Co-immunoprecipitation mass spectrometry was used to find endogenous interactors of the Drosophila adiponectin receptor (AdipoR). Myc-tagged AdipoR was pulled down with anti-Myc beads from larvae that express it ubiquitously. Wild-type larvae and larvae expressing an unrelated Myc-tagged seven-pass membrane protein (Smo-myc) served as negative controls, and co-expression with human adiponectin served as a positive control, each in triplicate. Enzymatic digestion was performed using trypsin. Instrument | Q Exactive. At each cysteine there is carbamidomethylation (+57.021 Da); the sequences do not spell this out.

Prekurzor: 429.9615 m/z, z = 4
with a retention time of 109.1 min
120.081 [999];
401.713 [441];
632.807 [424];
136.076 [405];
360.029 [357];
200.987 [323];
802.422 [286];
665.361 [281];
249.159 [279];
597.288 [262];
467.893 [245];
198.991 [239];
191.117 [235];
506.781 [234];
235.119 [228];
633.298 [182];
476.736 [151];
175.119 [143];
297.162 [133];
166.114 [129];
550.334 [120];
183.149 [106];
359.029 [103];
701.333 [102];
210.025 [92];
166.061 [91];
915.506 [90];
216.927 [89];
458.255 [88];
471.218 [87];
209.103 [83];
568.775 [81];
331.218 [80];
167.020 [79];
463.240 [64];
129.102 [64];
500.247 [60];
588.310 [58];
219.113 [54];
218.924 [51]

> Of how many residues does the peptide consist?
15 amino acid residues.

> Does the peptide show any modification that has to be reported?
No modifications to list.

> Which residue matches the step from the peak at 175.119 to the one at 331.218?
Subtraction gives 156.099, which matches the residue mass of arginine (R) (156.101).

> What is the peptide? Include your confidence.
* FAPHAGPSPFDFDRR 99%

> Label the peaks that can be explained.
175.119 → y1
331.218 → y2
166.114 → y2++
297.162 → y4++
476.736 → y7++
568.775 → y9++
597.288 → y10++
632.807 → y11++
701.333 → y12++
467.893 → y12+++
500.247 → y13+++
219.113 → b2
191.117 → a2
209.103 → HA internal
235.119 → PH internal
120.081 → imm F

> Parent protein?
CG15784 (CG15784, F6J3G4), residues 112 to 126.

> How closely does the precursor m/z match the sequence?
Calc. m/z 429.9615, error 0.0 ppm.

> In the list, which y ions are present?
y1, y2, y4, y7, y9, y10, y11, y12 and y13.